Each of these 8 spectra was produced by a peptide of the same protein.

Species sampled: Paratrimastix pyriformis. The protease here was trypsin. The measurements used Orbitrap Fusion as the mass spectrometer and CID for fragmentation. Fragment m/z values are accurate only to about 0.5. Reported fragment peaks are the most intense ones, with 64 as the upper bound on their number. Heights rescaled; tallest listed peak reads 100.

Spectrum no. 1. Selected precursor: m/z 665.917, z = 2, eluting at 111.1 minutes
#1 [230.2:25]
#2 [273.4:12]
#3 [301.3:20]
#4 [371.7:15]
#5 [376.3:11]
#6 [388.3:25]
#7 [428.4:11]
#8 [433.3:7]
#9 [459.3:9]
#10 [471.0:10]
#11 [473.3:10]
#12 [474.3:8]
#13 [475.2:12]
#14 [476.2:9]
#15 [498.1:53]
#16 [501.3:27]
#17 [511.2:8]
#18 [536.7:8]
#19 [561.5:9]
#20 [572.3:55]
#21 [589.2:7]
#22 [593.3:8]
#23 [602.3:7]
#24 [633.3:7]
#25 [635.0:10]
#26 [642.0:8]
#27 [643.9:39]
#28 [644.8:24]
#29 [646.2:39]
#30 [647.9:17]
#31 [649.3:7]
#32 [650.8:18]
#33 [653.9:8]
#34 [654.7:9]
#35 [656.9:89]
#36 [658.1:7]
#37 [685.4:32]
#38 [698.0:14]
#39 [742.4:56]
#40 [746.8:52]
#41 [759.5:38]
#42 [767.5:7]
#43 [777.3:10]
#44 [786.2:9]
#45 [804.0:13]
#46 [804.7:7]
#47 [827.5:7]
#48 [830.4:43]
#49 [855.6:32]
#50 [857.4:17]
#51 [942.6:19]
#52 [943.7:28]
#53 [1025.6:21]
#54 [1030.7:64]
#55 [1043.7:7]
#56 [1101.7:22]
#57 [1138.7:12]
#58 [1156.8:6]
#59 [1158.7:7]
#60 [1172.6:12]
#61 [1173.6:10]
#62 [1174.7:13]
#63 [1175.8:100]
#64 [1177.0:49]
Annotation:
* 646.2 = y6
* 759.5 = y7 +L
* 830.4 = y8 +A
* 943.7 = y9 +L
* 1030.7 = y10 +S
* 301.3 = b1 +[+229.1629]-A
* 388.3 = b2 +S
* 501.3 = b3 +L
* 572.3 = b4 +A
* 685.4 = b5 +L
* 742.4 = b6 +G
* 855.6 = b7 +L
* 942.6 = b8 +S
* 1043.7 = b9 +T
* 1156.8 = b10 +L
* 459.3 = y4-NH3
* 1025.6 = b9-H2O
* 1138.7 = b10-H2O
* 273.4 = a1
* 473.3 = a3
* 827.5 = a7
* 656.9 = precursor-H2O 2+
Top candidate: [+229.1629]-ASLALGLSTLR
Confidence in the match: 99%

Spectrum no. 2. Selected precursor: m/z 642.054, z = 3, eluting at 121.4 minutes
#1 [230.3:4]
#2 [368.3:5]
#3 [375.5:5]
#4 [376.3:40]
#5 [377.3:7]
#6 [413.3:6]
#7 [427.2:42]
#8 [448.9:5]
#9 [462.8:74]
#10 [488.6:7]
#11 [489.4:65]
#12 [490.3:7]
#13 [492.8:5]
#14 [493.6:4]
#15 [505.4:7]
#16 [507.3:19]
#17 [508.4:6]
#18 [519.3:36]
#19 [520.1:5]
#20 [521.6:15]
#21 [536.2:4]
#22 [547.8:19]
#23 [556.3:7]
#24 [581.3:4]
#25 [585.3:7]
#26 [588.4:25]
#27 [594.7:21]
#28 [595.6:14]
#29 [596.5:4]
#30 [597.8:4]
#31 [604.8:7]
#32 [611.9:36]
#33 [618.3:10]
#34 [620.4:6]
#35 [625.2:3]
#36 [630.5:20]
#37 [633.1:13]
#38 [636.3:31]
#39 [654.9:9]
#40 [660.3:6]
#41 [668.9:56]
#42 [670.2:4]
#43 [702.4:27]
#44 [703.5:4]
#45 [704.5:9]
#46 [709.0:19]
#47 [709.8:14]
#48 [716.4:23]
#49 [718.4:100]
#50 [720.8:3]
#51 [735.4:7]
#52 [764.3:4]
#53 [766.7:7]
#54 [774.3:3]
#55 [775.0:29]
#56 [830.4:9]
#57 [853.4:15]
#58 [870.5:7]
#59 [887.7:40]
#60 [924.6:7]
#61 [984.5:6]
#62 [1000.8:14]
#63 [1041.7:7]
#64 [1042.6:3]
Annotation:
* 376.3 = y1 +K[+229.1629]
* 489.4 = y2 +L
* 588.4 = y3 +V
* 702.4 = y4 +N
* 830.4 = y5 +Q
* 887.7 = y6 +G
* 1000.8 = y7 +L
* 536.2 = y8 2+ +A
* 604.8 = y9 2+ +H
* 585.3 = b3 +[+229.1629]-LEL
* 716.4 = b4 +M
* 853.4 = b5 +H
* 427.2 = b5 2+
* 924.6 = b6 +A
* 462.8 = b6 2+
* 519.3 = b7 2+ +L
* 547.8 = b8 2+ +G
* 611.9 = b9 2+ +Q
* 668.9 = b10 2+ +N
* 718.4 = b11 2+ +V
* 775.0 = b12 2+ +L
* 870.5 = y6-NH3
* 636.3 = precursor-H2O 3+
* 377.3 = y1 isotope
* 490.3 = y2 isotope
* 703.5 = y4 isotope
Top candidate: [+229.1629]-LELMHALGQNVLK[+229.1629]
Confidence in the match: 99%

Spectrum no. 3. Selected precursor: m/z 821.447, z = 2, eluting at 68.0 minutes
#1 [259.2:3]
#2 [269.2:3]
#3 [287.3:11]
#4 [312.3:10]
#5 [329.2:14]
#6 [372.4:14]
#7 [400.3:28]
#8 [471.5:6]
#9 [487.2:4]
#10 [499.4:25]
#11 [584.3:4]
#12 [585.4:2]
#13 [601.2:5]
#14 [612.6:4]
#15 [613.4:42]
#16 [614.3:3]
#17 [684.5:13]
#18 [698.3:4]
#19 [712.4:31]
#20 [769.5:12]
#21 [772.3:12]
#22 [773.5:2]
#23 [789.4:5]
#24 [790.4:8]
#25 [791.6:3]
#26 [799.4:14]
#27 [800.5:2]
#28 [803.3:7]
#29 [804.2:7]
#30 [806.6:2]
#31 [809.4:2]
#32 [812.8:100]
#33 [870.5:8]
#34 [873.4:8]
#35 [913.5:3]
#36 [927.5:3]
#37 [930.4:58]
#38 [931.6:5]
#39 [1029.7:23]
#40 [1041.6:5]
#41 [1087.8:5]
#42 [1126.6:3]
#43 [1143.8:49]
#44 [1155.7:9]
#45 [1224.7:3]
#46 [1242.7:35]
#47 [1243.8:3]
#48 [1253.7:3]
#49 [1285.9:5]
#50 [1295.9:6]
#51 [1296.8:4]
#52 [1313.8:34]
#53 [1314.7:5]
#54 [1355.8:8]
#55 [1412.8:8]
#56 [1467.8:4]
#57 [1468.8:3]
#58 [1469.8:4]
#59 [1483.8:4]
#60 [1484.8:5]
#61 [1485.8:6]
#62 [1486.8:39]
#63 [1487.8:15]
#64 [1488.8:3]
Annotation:
* 329.2 = y3 +PGR
* 487.2 = y5 +SA
* 772.3 = y8 +GNN
* 873.4 = y9 +T
* 930.4 = y10 +G
* 1029.7 = y11 +V
* 1143.8 = y12 +N
* 1355.8 = y14 +LV
* 287.3 = b1 +[+229.1629]-G
* 499.4 = b3 +LV
* 613.4 = b4 +N
* 712.4 = b5 +V
* 769.5 = b6 +G
* 870.5 = b7 +T
* 927.5 = b8 +G
* 1041.6 = b9 +N
* 1155.7 = b10 +N
* 1313.8 = b12 +SA
* 1467.8 = b14 +PG
* 312.3 = y3-NH3
* 584.3 = y6-NH3
* 913.5 = y10-NH3
* 1126.6 = y12-NH3
* 1295.9 = b12-H2O
* 259.2 = a1
* 372.4 = a2
* 471.5 = a3
* 684.5 = a5
* 400.3 = y4 or b2
* 1242.7 = y13 or b11
* 812.8 = precursor-H2O 2+
* 614.3 = b4 isotope
* 773.5 = y8 isotope
* 1314.7 = b12 isotope
* 1468.8 = b14 isotope
Top candidate: [+229.1629]-GLVNVGTGNNSAPGR
Confidence in the match: 99%

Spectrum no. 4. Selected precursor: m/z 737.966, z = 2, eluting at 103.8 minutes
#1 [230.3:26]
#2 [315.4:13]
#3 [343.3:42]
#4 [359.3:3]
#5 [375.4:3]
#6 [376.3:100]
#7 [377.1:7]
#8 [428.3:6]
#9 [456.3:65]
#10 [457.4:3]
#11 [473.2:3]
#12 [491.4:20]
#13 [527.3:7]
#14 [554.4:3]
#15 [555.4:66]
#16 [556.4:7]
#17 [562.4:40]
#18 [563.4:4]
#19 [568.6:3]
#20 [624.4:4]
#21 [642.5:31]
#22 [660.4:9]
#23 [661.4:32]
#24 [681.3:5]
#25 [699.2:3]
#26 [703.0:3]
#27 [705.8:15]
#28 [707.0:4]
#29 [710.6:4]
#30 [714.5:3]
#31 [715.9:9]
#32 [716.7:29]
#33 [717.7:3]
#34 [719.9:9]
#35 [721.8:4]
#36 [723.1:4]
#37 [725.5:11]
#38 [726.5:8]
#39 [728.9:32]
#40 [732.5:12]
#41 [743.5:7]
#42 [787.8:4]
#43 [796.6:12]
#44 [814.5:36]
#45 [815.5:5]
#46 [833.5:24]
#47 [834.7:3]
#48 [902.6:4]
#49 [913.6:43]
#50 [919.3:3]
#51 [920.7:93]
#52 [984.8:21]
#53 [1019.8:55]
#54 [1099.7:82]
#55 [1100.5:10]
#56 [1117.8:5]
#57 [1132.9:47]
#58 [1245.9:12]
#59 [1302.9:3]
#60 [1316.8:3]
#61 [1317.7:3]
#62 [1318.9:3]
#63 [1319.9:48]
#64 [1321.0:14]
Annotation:
* 376.3 = y1 +K[+229.1629]
* 491.4 = y2 +D
* 562.4 = y3 +A
* 661.4 = y4 +V
* 732.5 = y5 +A
* 833.5 = y6 +T
* 920.7 = y7 +S
* 1019.8 = y8 +V
* 1132.9 = y9 +L
* 343.3 = b1 +[+229.1629]-L
* 456.3 = b2 +L
* 555.4 = b3 +V
* 642.5 = b4 +S
* 743.5 = b5 +T
* 814.5 = b6 +A
* 913.6 = b7 +V
* 984.8 = b8 +A
* 1099.7 = b9 +D
* 359.3 = y1-NH3
* 473.2 = y2-H2O
* 714.5 = y5-H2O
* 902.6 = y7-H2O
* 624.4 = b4-H2O
* 725.5 = b5-H2O
* 796.6 = b6-H2O
* 315.4 = a1
* 428.3 = a2
* 527.3 = a3
* 728.9 = precursor-H2O 2+
* 457.4 = b2 isotope
* 556.4 = b3 isotope
* 563.4 = y3 isotope
* 1100.5 = b9 isotope
Top candidate: [+229.1629]-LLVSTAVADK[+229.1629]
Confidence in the match: 99%

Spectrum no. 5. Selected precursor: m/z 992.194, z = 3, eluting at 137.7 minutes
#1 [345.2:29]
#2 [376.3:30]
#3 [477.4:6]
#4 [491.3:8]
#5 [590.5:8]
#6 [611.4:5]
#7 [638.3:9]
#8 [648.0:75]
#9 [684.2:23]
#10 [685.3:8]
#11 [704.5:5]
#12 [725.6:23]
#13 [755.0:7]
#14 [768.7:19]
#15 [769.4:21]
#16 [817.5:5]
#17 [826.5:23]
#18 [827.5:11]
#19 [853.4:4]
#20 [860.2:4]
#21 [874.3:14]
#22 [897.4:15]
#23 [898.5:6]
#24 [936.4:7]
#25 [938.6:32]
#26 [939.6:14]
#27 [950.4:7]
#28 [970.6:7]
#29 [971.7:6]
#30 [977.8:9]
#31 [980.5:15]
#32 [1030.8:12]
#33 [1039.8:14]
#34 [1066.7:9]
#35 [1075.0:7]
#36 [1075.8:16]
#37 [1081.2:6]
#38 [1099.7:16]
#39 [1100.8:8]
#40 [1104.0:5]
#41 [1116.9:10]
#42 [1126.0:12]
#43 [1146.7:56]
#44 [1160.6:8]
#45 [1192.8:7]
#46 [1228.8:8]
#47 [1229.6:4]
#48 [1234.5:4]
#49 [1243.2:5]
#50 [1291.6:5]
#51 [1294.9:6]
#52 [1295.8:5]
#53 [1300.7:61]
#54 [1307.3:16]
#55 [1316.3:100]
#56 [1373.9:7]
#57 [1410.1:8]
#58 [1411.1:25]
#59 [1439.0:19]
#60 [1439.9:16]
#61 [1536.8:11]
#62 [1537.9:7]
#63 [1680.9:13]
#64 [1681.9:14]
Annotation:
* 376.3 = y1 +K[+229.1629]
* 491.3 = y2 +D
* 638.3 = y3 +F
* 725.6 = y4 +S
* 826.5 = y5 +T
* 1099.7 = y8 +TTA
* 1228.8 = y9 +E
* 1439.0 = y11 +PI
* 1680.9 = y13 +LE
* 345.2 = b1 +[+229.1629]-D
* 477.4 = b6 2+
* 590.5 = b8 2+ +PE
* 1294.9 = b9 +D
* 648.0 = b9 2+
* 704.5 = b10 2+ +L
* 1536.8 = b11 +E
* 768.7 = b11 2+
* 817.5 = b12 2+ +P
* 874.3 = b13 2+ +I
* 938.6 = b14 2+ +E
* 1039.8 = b16 2+ +TT
* 1075.0 = b17 2+ +A
* 1126.0 = b18 2+ +T
* 1030.8 = b16-H2O 2+
* 1116.9 = b18-H2O 2+
* 827.5 = y5 isotope
* 1100.8 = y8 isotope
* 1229.6 = y9 isotope
* 1295.8 = b9 isotope
* 1439.9 = y11 isotope
* 1537.9 = b11 isotope
* 1681.9 = y13 isotope
Top candidate: [+229.1629]-DPLELRPEDLEPIETTATSFDK[+229.1629]
Confidence in the match: 99%

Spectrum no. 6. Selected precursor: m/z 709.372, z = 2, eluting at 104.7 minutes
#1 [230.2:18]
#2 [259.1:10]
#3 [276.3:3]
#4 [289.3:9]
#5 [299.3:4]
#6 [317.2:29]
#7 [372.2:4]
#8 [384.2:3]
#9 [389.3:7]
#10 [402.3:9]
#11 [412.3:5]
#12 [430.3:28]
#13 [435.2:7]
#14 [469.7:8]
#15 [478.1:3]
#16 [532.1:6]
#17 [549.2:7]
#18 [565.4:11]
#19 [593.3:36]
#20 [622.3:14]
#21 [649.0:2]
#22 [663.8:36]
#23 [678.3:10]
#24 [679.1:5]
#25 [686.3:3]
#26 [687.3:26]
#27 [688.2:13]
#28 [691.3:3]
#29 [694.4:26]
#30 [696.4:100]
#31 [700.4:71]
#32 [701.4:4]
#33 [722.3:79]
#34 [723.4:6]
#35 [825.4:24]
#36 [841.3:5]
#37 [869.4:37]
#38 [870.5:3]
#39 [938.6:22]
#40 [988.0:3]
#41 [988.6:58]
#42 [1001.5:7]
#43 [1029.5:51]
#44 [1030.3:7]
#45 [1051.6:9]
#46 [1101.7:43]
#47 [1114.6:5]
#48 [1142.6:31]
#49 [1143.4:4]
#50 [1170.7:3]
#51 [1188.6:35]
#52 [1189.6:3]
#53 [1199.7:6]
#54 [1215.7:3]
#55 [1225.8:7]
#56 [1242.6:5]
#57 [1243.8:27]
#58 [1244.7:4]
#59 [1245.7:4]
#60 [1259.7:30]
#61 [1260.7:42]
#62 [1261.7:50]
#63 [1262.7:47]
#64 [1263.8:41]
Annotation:
* 276.3 = y2 +TR
* 389.3 = y3 +I
* 549.2 = y4 +C[+57.0215]
* 696.4 = y5 +F
* 825.4 = y6 +E
* 988.6 = y7 +Y
* 1101.7 = y8 +L
* 317.2 = b1 +[+229.1629]-S
* 430.3 = b2 +L
* 593.3 = b3 +Y
* 722.3 = b4 +E
* 869.4 = b5 +F
* 1029.5 = b6 +C[+57.0215]
* 1142.6 = b7 +I
* 1243.8 = b8 +T
* 259.1 = y2-NH3
* 372.2 = y3-NH3
* 678.3 = y5-H2O
* 412.3 = b2-H2O
* 1225.8 = b8-H2O
* 289.3 = a1
* 402.3 = a2
* 565.4 = a3
* 694.4 = a4
* 1001.5 = a6
* 1114.6 = a7
* 1215.7 = a8
* 700.4 = precursor-H2O 2+
* 679.1 = y5-H2O isotope
* 723.4 = b4 isotope
* 870.5 = b5 isotope
* 1030.3 = b6 isotope
* 1143.4 = b7 isotope
* 1244.7 = b8 isotope
Top candidate: [+229.1629]-SLYEFC[+57.0215]ITR
Confidence in the match: 99%

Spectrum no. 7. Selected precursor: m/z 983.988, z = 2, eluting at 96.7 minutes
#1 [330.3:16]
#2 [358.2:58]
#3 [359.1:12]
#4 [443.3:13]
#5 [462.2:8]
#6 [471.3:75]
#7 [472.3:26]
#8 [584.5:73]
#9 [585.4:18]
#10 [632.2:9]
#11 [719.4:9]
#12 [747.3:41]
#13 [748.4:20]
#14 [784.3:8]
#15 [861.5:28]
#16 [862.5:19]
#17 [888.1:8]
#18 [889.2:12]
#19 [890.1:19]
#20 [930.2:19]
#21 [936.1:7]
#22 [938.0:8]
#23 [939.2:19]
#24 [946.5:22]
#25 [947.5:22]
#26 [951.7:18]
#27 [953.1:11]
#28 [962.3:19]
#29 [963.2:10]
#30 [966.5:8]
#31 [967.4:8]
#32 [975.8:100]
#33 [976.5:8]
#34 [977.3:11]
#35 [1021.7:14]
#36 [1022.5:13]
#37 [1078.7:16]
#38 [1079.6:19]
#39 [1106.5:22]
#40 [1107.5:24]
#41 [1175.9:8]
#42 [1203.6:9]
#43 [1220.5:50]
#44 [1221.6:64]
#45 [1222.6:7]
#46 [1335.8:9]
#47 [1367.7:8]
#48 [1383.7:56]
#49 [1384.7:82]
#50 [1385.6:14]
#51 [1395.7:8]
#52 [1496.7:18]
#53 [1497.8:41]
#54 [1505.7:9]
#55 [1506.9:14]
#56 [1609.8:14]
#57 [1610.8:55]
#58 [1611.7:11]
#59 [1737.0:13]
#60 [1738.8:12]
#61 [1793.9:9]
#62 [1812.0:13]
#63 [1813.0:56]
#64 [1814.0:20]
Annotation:
* 462.2 = y4
* 632.2 = y6 +GL
* 946.5 = y9 +GPC[+57.0215]
* 1106.5 = y10 +C[+57.0215]
* 1220.5 = y11 +N
* 1383.7 = y12 +Y
* 1496.7 = y13 +L
* 1609.8 = y14 +L
* 358.2 = b1 +[+229.1629]-Q
* 471.3 = b2 +L
* 584.5 = b3 +L
* 747.3 = b4 +Y
* 861.5 = b5 +N
* 1078.7 = b7 +C[+57.0215]G
* 1505.7 = b11
* 1203.6 = y11-NH3
* 330.3 = a1
* 443.3 = a2
* 359.1 = b1 isotope
* 472.3 = b2 isotope
* 585.4 = b3 isotope
* 748.4 = b4 isotope
* 862.5 = b5 isotope
Top candidate: [+229.1629]-QLLYNC[+57.0215]GPC[+57.0215]GLTEGR
Confidence in the match: 99%

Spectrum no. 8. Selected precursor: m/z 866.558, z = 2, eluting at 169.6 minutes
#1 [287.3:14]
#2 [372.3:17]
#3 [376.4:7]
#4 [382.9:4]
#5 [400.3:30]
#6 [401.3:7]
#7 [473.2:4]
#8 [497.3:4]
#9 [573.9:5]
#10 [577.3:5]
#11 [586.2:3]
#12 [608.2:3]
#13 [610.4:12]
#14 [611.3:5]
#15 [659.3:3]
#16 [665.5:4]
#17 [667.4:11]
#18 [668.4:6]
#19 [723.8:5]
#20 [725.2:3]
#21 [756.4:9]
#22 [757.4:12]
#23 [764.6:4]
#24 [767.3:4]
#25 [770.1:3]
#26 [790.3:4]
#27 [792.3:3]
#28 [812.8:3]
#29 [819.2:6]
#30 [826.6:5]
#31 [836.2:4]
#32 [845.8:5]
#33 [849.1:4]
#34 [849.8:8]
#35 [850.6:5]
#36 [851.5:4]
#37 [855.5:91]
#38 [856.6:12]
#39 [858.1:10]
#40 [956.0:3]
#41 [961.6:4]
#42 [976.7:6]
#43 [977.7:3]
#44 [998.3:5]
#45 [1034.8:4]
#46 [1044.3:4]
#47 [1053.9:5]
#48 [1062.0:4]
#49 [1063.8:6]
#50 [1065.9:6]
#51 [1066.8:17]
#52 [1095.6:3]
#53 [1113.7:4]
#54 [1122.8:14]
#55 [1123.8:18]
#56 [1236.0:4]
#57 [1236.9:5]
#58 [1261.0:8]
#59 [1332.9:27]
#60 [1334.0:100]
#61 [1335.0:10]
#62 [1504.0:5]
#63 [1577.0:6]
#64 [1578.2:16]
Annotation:
* 473.2 = y4
* 756.4 = y7 +GIL
* 855.5 = y8 +V
* 1122.8 = y11 +GPL
* 1332.9 = y13 +PL
* 287.3 = b1 +[+229.1629]-G
* 400.3 = b2 +L
* 497.3 = b3 +P
* 610.4 = b4 +L
* 667.4 = b5 +G
* 764.6 = b6 +P
* 976.7 = b8 +LV
* 372.3 = a2
* 401.3 = b2 isotope
* 611.3 = b4 isotope
* 668.4 = b5 isotope
* 856.6 = y8 isotope
* 977.7 = b8 isotope
Top candidate: [+229.1629]-GLPLGPLVGILAQVR
Confidence in the match: 99%

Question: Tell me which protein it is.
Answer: HECT E3 ubiquitin ligase (PAPYR_1323, A0ABQ8UTH5).